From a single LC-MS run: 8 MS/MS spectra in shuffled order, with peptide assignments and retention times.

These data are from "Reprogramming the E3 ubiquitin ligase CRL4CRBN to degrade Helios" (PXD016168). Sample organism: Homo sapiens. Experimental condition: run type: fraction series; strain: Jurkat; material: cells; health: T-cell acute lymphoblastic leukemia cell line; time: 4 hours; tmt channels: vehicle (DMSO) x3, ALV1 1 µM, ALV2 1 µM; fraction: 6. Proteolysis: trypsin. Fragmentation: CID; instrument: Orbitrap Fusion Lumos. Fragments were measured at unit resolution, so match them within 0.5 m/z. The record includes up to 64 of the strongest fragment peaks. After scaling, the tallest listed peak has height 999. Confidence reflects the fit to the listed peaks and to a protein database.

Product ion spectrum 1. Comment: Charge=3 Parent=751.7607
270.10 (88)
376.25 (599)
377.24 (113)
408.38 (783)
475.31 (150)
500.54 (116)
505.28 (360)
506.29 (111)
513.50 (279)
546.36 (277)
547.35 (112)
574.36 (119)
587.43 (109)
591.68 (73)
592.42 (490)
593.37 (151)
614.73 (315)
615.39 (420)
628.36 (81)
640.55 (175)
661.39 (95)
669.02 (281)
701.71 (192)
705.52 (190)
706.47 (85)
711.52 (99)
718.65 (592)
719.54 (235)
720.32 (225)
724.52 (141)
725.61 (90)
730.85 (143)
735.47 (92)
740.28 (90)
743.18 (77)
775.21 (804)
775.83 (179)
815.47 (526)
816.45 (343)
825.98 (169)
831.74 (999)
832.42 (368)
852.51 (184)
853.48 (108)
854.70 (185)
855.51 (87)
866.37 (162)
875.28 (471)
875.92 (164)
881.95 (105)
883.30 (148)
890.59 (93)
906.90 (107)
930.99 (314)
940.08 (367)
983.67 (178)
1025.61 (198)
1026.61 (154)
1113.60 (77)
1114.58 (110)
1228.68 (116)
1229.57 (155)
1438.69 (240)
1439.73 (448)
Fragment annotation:
- 376.25: y1 +K(tmt)
- 475.31: y2 +V
- 546.36: y3 +A
- 661.39: y4 +D
- 815.47: y6 +PG
- 408.38: y6(2+)
- 1025.61: y8 +PL
- 513.50: y8(2+)
- 701.71: y11(2+) +FNS(fo)
- 724.52: b5
- 852.51: b6 +Q
- 1113.60: b8 +FN
- 1228.68: b9 +S(fo)
- 614.73: b9(2+)
- 1438.69: b11 +PL
- 854.70: b14(2+) +PGD
- 377.24: y1 iso1
- 547.35: y3 iso1
- 816.45: y6 iso1
- 853.48: b6 iso1
- 1026.61: y8 iso1
Candidates, best first: {"(tmt)-APLNVQFNS(fo)PLPGDAVK(tmt)": "90%"}
Elution time: 166.5 minutes

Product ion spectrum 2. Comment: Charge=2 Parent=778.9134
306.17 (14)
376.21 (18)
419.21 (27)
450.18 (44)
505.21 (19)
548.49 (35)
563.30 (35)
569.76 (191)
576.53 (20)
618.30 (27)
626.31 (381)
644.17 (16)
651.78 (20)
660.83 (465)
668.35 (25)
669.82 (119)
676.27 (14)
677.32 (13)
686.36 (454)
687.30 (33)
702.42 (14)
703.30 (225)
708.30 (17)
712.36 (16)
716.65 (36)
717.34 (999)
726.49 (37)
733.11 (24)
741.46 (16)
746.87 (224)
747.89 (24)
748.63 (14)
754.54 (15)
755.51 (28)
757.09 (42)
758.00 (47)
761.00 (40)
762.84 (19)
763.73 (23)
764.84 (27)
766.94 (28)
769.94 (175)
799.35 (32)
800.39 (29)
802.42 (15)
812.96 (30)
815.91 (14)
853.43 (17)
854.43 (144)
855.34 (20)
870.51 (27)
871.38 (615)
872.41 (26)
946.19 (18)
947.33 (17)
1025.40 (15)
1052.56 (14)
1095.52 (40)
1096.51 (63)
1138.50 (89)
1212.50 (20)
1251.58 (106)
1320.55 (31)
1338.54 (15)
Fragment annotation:
- 419.21: y4
- 686.36: y7 +PGL
- 854.43: y9 +PA
- 505.21: b2 +(tmt)-DC(cam)
- 703.30: b4 +PT
- 871.38: b6 +PA
- 1025.40: b8 +PG
- 1138.50: b9 +L
- 1251.58: b10 +L
- 668.35: y7-H2O
- 1320.55: b11-H2O
- 769.94: prec-H2O(2+)
- 687.30: y7 iso1
- 855.34: y9 iso1
- 872.41: b6 iso1
Candidates, best first: {"(tmt)-DC(cam)PTPAPGLLSLS": "99%"}
Elution time: 148.2 minutes

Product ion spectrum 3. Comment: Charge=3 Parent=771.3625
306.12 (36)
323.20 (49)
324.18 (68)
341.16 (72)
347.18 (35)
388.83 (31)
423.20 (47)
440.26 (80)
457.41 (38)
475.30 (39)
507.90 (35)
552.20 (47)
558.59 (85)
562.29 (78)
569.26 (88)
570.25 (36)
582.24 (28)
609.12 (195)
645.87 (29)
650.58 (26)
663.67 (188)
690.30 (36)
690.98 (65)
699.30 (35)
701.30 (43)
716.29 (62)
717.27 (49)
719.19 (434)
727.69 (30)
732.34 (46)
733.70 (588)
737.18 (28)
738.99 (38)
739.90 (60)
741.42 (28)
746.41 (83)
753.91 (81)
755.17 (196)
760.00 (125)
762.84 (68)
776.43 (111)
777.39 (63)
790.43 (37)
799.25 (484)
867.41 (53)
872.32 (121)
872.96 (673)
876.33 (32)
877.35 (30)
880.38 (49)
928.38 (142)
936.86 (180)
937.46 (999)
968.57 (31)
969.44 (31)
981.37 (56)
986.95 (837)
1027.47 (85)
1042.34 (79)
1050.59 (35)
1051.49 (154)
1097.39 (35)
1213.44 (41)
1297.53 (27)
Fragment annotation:
- 776.43: y5
- 558.59: y8(2+) +TTH
- 609.12: y9(2+) +T
- 690.30: y10(2+) +Y
- 719.19: y11(2+) +G
- 799.25: y12(2+) +C(cam)
- 872.32: y13(2+) +F
- 936.86: y14(2+) +E
- 986.95: y15(2+) +V
- 1051.49: y16(2+) +E
- 733.70: y17(3+) +P
- 341.16: b3 +NPE
- 440.26: b4 +V
- 569.26: b5 +E
- 716.29: b6 +F
- 876.33: b7 +C(cam)
- 323.20: b3-H2O
- 324.18: b3-NH3
- 423.20: b4-NH3
- 552.20: b5-NH3
- 699.30: b6-NH3
- 760.00: b13-H2O(2+)
- 928.38: y14-H2O(2+) or y14-NH3(2+)
- 570.25: b5 iso1
- 777.39: y5 iso1
Candidates, best first: {"NPEVEFC(cam)GYTTTHPSESK(tmt)": "99%"}
Elution time: 42.0 minutes

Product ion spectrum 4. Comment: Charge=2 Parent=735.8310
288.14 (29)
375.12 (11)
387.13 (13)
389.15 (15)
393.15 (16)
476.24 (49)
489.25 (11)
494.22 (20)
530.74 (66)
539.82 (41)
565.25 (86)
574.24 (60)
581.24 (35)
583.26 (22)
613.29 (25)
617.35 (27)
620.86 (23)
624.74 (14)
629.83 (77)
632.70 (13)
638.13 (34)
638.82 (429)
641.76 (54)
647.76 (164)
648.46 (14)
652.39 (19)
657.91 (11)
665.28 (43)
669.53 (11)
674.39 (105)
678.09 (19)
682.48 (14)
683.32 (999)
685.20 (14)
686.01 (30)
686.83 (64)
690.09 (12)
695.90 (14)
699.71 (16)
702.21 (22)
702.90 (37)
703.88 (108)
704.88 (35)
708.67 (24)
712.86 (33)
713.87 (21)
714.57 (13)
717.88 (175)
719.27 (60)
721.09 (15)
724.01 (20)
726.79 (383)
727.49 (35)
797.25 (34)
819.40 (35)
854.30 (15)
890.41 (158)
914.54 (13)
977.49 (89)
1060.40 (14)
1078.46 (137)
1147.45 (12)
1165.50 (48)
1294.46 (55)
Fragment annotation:
- 393.15: y4
- 494.22: y5 +T
- 581.24: y6 +S
- 617.35: b3 +(tmt)-SWN
- 819.40: b5 +SD
- 890.41: b6 +A
- 977.49: b7 +S
- 1078.46: b8 +T
- 1165.50: b9 +S
- 1294.46: b10 +E
- 288.14: y3-H2O
- 476.24: y5-H2O
- 726.79: prec-H2O(2+)
Candidates, best first: {"(tmt)-SWNSDASTSEAS": "99%"}
Elution time: 27.0 minutes

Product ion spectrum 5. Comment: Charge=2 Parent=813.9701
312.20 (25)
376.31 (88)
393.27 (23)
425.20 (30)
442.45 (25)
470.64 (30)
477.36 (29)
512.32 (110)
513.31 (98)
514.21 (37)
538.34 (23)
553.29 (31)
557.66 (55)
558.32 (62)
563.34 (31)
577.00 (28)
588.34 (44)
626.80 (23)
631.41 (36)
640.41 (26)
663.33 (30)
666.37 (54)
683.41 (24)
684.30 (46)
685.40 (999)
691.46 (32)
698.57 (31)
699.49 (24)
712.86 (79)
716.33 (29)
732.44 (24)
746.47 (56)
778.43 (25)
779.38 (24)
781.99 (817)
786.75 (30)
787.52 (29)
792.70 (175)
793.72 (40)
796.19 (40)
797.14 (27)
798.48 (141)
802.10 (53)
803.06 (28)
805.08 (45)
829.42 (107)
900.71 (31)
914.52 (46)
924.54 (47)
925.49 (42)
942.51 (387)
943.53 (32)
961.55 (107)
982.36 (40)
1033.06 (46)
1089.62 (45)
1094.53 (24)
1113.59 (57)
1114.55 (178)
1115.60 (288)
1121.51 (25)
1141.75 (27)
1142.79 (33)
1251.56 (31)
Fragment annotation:
- 376.31: y1 +K(tmt)
- 588.34: y3 +PD
- 685.40: y4 +P
- 798.48: y5 +L
- 961.55: y6 +Y
- 1089.62: y7 +Q
- 425.20: b4
- 538.34: b5 +L
- 666.37: b6 +Q
- 829.42: b7 +Y
- 942.51: b8 +L
- 1251.56: b11 +PPD
- 924.54: b8-H2O
- 914.52: a8
Candidates, best first: {"LPVDLQYLPPDK(tmt)": "99%"}
Elution time: 123.6 minutes

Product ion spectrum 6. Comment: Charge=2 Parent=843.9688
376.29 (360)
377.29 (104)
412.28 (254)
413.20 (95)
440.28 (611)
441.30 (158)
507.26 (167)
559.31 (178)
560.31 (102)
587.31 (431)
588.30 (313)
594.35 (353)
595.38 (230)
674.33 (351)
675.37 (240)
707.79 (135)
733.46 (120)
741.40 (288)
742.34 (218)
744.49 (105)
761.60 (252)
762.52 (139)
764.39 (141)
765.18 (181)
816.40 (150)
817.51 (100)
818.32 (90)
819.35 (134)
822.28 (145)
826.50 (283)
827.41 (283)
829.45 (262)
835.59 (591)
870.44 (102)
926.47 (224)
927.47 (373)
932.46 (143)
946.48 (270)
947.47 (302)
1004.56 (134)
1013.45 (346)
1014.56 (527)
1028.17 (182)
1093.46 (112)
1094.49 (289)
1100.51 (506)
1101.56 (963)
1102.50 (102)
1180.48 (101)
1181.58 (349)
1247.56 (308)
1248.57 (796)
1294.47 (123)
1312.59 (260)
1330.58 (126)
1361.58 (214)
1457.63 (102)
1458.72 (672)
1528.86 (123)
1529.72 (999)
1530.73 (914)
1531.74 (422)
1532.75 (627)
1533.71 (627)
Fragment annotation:
- 376.29: y1 +K(tmt)
- 507.26: y2 +M
- 594.35: y3 +S
- 741.40: y4 +F
- 926.47: y6 +GQ
- 1013.45: y7 +S
- 1100.51: y8 +S
- 1247.56: y9 +F
- 440.28: b2 +(tmt)-PL
- 587.31: b3 +F
- 674.33: b4 +S
- 946.48: b7 +SGQ
- 1093.46: b8 +F
- 1180.48: b9 +S
- 412.28: a2
- 559.31: a3
- 377.29: y1 iso1
- 441.30: b2 iso1
Candidates, best first: {"(tmt)-PLFSSGQFSMK(tmt)": "99%"}
Elution time: 139.9 minutes

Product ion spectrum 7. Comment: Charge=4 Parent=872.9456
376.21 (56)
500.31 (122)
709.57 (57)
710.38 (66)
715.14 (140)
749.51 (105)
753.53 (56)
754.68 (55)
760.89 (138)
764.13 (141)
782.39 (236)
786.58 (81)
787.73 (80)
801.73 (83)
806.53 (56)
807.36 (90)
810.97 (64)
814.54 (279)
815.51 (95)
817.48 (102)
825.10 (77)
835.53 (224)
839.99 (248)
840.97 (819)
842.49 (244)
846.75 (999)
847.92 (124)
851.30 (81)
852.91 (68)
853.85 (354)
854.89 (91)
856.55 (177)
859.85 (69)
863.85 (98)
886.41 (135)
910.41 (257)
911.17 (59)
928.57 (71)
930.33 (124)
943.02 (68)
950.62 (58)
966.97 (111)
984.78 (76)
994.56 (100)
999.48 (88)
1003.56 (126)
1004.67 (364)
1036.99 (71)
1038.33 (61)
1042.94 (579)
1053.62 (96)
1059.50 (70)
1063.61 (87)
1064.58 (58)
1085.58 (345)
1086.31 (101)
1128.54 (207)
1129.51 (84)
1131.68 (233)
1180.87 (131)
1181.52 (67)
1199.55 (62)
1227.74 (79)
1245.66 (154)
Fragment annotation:
- 930.33: y9
- 1086.31: y10 +R
- 1199.55: y11 +I
- 835.53: y15(2+)
- 928.57: y17(2+) +AD
- 1053.62: y19(2+) +HI
- 1131.68: y21(2+) +GV
- 1245.66: y23(2+) +EV
- 886.41: b6
- 999.48: b7 +L
- 1128.54: b8 +E
- 1227.74: b9 +V
- 760.89: b12(2+) +GVH
- 817.48: b13(2+) +I
- 852.91: b14(2+) +A
- 910.41: b15(2+) +D
- 1003.56: b17(2+) +VS
- 764.13: b19(3+) +HF
- 853.85: b21(3+) +IR
- 966.97: b25(3+)
- 1004.67: b26(3+) +L
- 1042.94: b27(3+) +D
- 1085.58: b28(3+) +Q
- 994.56: b17-H2O(2+)
- 715.14: b4 or b18(3+)
- 1129.51: b8 iso1
Candidates, best first: {"(tmt)-ELENGNLEVGVHIADVSHFIRPGNALDQES": "99%"}
Elution time: 157.8 minutes

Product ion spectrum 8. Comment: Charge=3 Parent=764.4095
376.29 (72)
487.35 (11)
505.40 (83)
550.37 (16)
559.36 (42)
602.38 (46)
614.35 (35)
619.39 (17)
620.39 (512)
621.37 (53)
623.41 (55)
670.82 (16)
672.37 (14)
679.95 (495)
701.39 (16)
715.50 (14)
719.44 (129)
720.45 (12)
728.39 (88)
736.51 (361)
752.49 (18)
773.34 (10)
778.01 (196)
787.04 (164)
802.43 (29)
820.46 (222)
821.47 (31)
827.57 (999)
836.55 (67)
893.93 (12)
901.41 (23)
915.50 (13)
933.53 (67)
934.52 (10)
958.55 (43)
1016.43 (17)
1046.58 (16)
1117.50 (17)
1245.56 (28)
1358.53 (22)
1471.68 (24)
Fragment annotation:
- 376.29: y1 +K(tmt)
- 505.40: y2 +E
- 620.39: y3 +D
- 719.44: y4 +V
- 820.46: y5 +T
- 933.53: y6 +I
- 1046.58: y7 +L
- 672.37: b4
- 901.41: b6 +TQ
- 1117.50: b8 +DT
- 559.36: b8(2+)
- 1245.56: b9 +Q
- 623.41: b9(2+)
- 1358.53: b10 +L
- 679.95: b10(2+)
- 1471.68: b11 +I
- 736.51: b11(2+)
- 787.04: b12(2+) +T
- 836.55: b13(2+) +V
- 958.55: b15(2+) +DE
- 602.38: y3-H2O
- 802.43: y5-H2O
- 614.35: b9-H2O(2+)
- 778.01: b12-H2O(2+)
- 827.57: b13-H2O(2+)
- 621.37: y3 iso1
- 720.45: y4 iso1
- 821.47: y5 iso1
- 934.52: y6 iso1
Candidates, best first: {"(tmt)-AQDQTQDTQLITVDEK(tmt)": "99%"}
Elution time: 67.2 minutes